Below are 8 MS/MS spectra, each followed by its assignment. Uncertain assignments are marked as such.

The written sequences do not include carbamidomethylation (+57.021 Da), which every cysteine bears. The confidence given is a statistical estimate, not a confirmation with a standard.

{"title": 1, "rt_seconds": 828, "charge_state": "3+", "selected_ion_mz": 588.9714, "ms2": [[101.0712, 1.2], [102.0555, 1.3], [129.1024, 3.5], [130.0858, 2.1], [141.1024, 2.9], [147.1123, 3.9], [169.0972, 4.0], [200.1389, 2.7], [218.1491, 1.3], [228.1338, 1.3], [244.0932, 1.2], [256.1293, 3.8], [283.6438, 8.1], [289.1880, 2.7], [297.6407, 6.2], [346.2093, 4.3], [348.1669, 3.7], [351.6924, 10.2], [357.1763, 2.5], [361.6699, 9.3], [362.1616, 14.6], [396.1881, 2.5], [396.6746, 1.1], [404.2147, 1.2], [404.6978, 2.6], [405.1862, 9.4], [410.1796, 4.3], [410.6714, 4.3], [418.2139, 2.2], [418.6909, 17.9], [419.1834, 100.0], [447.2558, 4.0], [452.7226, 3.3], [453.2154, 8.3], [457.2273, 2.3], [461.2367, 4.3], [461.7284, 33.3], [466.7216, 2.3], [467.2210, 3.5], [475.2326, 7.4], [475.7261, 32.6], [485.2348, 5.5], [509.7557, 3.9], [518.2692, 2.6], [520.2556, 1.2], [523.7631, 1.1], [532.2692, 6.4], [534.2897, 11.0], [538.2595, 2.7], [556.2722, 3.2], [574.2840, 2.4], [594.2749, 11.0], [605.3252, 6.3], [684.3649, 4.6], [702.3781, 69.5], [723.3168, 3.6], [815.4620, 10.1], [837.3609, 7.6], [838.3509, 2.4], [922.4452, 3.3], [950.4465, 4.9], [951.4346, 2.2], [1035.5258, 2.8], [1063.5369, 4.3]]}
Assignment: DGRGAHQ(+0.98)NIIPASTGAAK (prob. 85%) / DGRGAHQN(+0.98)IIPASTGAAK (prob. 15%)
Localization is not certain.
PTMs: deamidation on Q7 | Share of listed intensity explained: 72% | Bonds covered: 12 of 17
Fragment assignments under the best match:
147.1123  y_1
218.1491  y_2
289.1880  y_3
346.2093  y_4
447.2558  y_5
534.2897  y_6
605.3252  y_7
702.3781  y_8
351.6924  y_8++
815.4620  y_9
594.2749  b_6
297.6407  b_6++
723.3168  b_7
362.1616  b_7++
837.3609  b_8
419.1834  b_8++
950.4465  b_9
475.7261  b_9++
1063.5369  b_10
532.2692  b_10++
129.1024  y_1-H2O
130.0858  y_1-NH3
200.1389  y_2-H2O
684.3649  y_8-H2O
410.1796  b_8-H2O++
410.6714  b_8-NH3++
466.7216  b_9-H2O++
922.4452  a_9
1035.5258  a_10
141.1024  PA-CO internal
169.0972  PA internal
228.1338  NI internal
244.0932  Q(+0.98)N internal
256.1293  PAS internal
357.1763  Q(+0.98)NI internal
485.2348  PASTGA internal

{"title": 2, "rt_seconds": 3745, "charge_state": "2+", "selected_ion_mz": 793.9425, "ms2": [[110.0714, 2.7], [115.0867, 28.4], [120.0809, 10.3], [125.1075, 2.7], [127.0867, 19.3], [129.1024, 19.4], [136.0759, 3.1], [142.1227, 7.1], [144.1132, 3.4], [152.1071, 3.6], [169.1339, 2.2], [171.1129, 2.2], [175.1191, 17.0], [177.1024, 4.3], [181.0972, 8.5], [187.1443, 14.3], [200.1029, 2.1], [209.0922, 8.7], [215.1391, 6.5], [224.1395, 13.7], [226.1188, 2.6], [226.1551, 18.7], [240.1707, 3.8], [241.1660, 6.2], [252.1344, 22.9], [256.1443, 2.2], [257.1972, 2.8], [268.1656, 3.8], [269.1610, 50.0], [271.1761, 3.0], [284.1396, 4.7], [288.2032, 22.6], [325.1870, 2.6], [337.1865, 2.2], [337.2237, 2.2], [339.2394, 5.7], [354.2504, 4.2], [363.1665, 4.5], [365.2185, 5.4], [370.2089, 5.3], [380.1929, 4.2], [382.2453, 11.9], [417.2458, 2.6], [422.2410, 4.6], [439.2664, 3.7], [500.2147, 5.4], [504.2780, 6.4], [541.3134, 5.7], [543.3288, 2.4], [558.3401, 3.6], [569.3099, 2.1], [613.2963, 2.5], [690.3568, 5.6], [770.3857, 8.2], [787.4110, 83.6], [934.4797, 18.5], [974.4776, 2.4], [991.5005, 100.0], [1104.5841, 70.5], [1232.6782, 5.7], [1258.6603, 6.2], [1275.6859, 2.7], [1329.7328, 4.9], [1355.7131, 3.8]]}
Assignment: (+43.01)-LTPKIGFPWSEIR (prob. 99%)
PTMs: carbamylation on the N-terminus | Share of listed intensity explained: 59% | Bonds covered: 11 of 12
Fragment assignments:
175.1191  y_1
288.2032  y_2
417.2458  y_3
504.2780  y_4
690.3568  y_5
787.4110  y_6
934.4797  y_7
991.5005  y_8
1104.5841  y_9
1232.6782  y_10
1329.7328  y_11
271.1761  y_2-NH3
770.3857  y_6-NH3
974.4776  y_8-NH3
337.1865  b_3-H2O
129.1024  a_1
171.1129  IG internal
226.1551  PK internal
256.1443  PW-CO internal
284.1396  PW internal
339.2394  PKI internal
500.2147  PWSE internal
543.3288  PKIGF internal
613.2963  PWSEI internal
120.0809  imm. F

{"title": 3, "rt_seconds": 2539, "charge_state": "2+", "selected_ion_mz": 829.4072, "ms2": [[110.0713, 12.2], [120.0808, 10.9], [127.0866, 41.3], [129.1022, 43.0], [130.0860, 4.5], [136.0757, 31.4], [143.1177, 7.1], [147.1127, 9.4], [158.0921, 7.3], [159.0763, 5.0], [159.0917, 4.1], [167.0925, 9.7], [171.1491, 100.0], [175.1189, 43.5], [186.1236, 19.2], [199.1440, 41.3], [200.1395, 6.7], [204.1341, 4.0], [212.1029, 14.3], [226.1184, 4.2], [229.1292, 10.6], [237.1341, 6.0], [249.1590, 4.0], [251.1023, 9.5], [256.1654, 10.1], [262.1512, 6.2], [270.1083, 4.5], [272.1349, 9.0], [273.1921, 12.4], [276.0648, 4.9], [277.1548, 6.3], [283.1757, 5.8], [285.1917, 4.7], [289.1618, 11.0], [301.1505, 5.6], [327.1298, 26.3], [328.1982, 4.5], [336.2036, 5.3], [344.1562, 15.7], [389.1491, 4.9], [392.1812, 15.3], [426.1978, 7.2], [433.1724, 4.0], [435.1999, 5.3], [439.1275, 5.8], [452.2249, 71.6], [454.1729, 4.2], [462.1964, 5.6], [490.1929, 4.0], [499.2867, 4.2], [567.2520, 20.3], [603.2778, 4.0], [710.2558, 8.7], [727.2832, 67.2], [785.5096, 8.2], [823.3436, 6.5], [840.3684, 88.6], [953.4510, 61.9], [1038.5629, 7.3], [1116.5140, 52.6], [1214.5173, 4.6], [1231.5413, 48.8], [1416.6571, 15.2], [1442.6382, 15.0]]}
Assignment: (+43.01)-VVGKDYLLCDYNR (prob. 75%) / VVGK(+43.01)DYLLCDYNR (prob. 20%)
Localization is not certain.
Fragment assignments under the best match:
175.1189  y_1
289.1618  y_2
452.2249  y_3
567.2520  y_4
727.2832  y_5
840.3684  y_6
953.4510  y_7
1116.5140  y_8
1231.5413  y_9
1416.6571  y_11
158.0921  y_1-NH3
272.1349  y_2-NH3
435.1999  y_3-NH3
710.2558  y_5-NH3
823.3436  y_6-NH3
1214.5173  y_9-NH3
186.1236  GK internal
249.1590  YL-CO internal
276.0648  CD internal
277.1548  YL internal
285.1917  VGK internal
301.1505  GKD internal
389.1491  LCD internal
392.1812  DYL internal
439.1275  CDY internal
136.0757  imm. Y

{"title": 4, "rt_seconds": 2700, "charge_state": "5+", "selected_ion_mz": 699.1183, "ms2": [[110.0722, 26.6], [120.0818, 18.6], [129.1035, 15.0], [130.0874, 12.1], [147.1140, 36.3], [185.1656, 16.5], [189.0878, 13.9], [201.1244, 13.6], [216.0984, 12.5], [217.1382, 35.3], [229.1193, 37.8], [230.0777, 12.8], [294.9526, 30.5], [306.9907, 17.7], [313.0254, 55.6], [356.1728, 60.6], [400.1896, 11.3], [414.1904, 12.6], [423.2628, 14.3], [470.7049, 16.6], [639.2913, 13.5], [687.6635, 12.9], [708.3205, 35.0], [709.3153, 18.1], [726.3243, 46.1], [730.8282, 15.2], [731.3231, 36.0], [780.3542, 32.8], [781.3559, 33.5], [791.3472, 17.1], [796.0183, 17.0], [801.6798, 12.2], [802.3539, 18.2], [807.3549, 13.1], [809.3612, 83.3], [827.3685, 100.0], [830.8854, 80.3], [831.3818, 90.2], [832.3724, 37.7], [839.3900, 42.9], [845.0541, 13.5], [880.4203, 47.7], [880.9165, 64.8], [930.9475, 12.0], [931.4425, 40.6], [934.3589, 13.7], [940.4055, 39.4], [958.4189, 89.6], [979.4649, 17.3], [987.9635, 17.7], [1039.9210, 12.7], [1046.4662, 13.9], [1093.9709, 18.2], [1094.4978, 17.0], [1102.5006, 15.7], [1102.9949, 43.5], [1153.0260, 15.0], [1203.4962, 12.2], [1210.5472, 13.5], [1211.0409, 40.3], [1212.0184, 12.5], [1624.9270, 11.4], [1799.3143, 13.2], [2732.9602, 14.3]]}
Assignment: FAHPADSTMIDTNDNTVTVCM(+15.99)DYIKGRCSR (prob. 90%)
PTMs: oxidation on M21 | Share of listed intensity explained: 54% | Bonds covered: 11 of 29
Fragment assignments:
731.3231  y_11++
831.3818  y_13++
880.9165  y_14++
931.4425  y_15++
1102.9949  y_18++
1211.0409  y_20++
356.1728  b_3
639.2913  b_6
726.3243  b_7
827.3685  b_8
414.1904  b_8++
958.4189  b_9
979.4649  y_16-H2O++
1094.4978  y_18-NH3++
708.3205  b_7-H2O
809.3612  b_8-H2O
940.4055  b_9-H2O
470.7049  b_9-H2O++
189.0878  ST internal
201.1244  TV internal
216.0984  TN internal
229.1193  ID internal
230.0777  ND internal
110.0722  imm. H
120.0818  imm. F

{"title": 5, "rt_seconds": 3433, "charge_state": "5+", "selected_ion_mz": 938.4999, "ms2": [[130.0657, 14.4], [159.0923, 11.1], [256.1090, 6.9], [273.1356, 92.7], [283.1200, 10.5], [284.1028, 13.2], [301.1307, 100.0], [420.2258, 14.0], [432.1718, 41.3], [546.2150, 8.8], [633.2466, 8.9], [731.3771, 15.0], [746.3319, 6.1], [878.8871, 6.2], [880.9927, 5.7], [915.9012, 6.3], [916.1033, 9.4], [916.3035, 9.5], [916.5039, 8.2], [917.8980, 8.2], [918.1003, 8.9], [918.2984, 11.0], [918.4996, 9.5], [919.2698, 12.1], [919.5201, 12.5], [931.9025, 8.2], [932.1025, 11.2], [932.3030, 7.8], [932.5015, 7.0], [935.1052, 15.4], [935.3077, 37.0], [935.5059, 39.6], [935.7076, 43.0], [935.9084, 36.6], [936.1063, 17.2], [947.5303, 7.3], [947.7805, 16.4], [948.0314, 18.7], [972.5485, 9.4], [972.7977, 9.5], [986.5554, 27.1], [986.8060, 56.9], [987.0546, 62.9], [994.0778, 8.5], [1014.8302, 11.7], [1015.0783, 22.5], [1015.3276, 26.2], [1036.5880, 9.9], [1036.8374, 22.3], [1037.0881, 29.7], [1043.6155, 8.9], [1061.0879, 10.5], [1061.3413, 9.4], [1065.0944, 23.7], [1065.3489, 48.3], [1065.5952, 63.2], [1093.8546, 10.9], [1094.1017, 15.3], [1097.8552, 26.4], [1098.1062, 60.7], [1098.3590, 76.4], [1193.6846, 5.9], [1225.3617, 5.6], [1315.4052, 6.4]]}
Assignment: NWMNSLGVNPHVNHLYADLQDALVILQLYERIKVPVDWSK (prob. 90%)
PTMs: none | Share of listed intensity explained: 25% | Bonds covered: 10 of 39
Fragment assignments:
420.2258  y_3
731.3771  y_6
880.9927  y_14++
994.0778  y_16++
1043.6155  y_17++
301.1307  b_2
432.1718  b_3
546.2150  b_4
633.2466  b_5
746.3319  b_6
283.1200  b_2-H2O
284.1028  b_2-NH3
273.1356  a_2
159.0923  imm. W

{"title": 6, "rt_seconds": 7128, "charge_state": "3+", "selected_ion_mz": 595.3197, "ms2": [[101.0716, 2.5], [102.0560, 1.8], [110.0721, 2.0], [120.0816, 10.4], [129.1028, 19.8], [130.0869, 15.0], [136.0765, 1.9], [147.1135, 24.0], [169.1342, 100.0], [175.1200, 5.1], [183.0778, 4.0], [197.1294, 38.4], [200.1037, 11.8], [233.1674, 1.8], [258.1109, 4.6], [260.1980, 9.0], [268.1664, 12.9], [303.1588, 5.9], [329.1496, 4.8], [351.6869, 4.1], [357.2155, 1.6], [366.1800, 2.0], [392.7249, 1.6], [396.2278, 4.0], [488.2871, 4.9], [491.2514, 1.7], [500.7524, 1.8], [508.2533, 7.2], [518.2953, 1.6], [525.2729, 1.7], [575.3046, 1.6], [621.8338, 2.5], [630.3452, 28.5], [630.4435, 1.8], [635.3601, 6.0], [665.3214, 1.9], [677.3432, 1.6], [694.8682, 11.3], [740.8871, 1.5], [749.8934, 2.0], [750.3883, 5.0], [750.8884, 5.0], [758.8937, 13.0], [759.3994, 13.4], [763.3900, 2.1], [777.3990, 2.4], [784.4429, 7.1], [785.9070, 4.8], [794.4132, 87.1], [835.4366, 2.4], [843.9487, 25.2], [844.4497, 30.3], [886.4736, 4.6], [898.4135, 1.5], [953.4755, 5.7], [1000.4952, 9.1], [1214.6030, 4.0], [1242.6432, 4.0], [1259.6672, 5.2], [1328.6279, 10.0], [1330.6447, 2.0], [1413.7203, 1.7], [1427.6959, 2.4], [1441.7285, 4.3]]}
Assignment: PVAQEPERIEFGGNIK (prob. 99%)
PTMs: none | Share of listed intensity explained: 83% | Bonds covered: 10 of 15
Fragment assignments:
147.1135  y_1
260.1980  y_2
488.2871  y_5
635.3601  y_6
1259.6672  y_11
630.3452  y_11++
694.8682  y_12++
758.8937  y_13++
794.4132  y_14++
843.9487  y_15++
197.1294  b_2
268.1664  b_3
396.2278  b_4
525.2729  b_5
575.3046  b_10++
677.3432  b_12++
129.1028  y_1-H2O
130.0869  y_1-NH3
357.2155  y_3-NH3
1242.6432  y_11-NH3
621.8338  y_11-NH3++
749.8934  y_13-H2O++
750.3883  y_13-NH3++
785.9070  y_14-NH3++
835.4366  y_15-NH3++
169.1342  a_2
200.1037  AQ internal
258.1109  QE internal
329.1496  AQE internal
101.0716  imm. Q
102.0560  imm. E
120.0816  imm. F
750.8884  y_13-NH3++ isotope
759.3994  y_13++ isotope
844.4497  y_15++ isotope

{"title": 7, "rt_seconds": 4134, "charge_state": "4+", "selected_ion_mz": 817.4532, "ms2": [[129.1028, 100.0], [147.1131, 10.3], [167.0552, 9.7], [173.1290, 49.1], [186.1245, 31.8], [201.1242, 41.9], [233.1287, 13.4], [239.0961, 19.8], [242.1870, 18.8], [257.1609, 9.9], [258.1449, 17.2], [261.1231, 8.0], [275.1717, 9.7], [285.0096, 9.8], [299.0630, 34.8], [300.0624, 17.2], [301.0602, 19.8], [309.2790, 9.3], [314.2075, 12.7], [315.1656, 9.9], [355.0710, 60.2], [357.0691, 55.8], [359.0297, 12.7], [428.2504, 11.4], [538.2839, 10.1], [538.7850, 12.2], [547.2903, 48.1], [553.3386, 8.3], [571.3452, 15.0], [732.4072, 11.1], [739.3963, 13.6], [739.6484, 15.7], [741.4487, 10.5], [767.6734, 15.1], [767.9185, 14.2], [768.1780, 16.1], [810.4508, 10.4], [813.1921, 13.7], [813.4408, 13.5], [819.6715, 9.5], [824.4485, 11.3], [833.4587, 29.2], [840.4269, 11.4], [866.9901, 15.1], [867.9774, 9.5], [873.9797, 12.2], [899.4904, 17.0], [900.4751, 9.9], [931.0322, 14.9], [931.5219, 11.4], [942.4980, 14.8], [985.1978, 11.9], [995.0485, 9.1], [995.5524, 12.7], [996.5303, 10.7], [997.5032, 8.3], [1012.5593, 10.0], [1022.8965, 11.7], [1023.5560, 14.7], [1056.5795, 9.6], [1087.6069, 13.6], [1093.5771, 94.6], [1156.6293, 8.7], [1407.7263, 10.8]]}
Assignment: SIIKEGIESQASYKIVIEGKPYTVNLMQK (prob. 99%)
PTMs: none | Share of listed intensity explained: 69% | Bonds covered: 20 of 28
Fragment assignments:
147.1131  y_1
275.1717  y_2
732.4072  y_6
833.4587  y_7
996.5303  y_8
1093.5771  y_9
547.2903  y_9++
1407.7263  y_12
810.4508  y_14++
866.9901  y_15++
931.0322  y_16++
1012.5593  y_17++
899.4904  y_24+++
942.4980  y_25+++
985.1978  y_26+++
1022.8965  y_27+++
201.1242  b_2
314.2075  b_3
571.3452  b_5
741.4487  b_7
1156.6293  b_11
767.9185  b_14++
824.4485  b_15++
873.9797  b_16++
995.0485  b_18++
1023.5560  b_19++
1087.6069  b_20++
129.1028  y_1-H2O
257.1609  y_2-H2O
258.1449  y_2-NH3
538.2839  y_9-H2O++
538.7850  y_9-NH3++
553.3386  b_5-H2O
173.1290  a_2
813.1921  prec-NH3++++
186.1245  GK internal
233.1287  PY-CO internal
242.1870  IK internal
261.1231  PY internal
315.1656  KEG internal
428.2504  IKEG internal
813.4408  prec-NH3++++ isotope
995.5524  b_18++ isotope

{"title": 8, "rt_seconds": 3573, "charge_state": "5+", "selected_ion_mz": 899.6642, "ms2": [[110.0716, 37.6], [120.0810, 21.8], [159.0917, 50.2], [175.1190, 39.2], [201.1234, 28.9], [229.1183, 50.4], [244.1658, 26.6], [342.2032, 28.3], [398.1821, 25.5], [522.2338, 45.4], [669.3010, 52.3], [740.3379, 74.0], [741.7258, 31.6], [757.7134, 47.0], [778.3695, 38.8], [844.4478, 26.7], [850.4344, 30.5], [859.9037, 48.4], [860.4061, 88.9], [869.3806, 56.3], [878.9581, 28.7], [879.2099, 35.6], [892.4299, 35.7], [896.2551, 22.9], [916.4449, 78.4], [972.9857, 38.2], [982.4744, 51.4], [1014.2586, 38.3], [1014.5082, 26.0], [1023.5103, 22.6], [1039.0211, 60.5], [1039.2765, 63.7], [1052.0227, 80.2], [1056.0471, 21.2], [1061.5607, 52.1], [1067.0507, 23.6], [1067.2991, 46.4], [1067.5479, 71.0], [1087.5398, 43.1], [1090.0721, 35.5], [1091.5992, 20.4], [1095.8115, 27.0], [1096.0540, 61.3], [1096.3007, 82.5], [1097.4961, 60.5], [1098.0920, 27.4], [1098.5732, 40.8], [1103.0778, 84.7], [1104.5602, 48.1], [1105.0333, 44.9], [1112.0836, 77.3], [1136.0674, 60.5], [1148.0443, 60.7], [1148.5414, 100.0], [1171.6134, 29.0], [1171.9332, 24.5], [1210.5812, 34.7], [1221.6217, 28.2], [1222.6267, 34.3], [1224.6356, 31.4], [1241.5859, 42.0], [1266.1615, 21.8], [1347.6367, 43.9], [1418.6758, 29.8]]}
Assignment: IDIVENRFIGMKSRGIYETPAGTILYHAHLDIEAFTMDR picked at isotope +1 (prob. 90%)
PTMs: none | Share of listed intensity explained: 54% | Bonds covered: 21 of 38
Fragment assignments:
175.1190  y_1
522.2338  y_4
669.3010  y_5
740.3379  y_6
869.3806  y_7
982.4744  y_8
1097.4961  y_9
1210.5812  y_10
1347.6367  y_11
1418.6758  y_12
778.3695  y_13++
859.9037  y_14++
916.4449  y_15++
972.9857  y_16++
1023.5103  y_17++
1052.0227  y_18++
1087.5398  y_19++
1136.0674  y_20++
757.7134  y_20+++
229.1183  b_2
342.2032  b_3
1061.5607  b_18++
1112.0836  b_19++
741.7258  b_19+++
1224.6356  b_22++
1014.5082  y_17-H2O++
1103.0778  b_19-H2O++
1266.1615  b_23-H2O++
201.1234  a_2
110.0716  imm. H
120.0810  imm. F
860.4061  y_14++ isotope

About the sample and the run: Taxonomy: Homo sapiens. Digestion: trypsin. Fragmentation by HCD.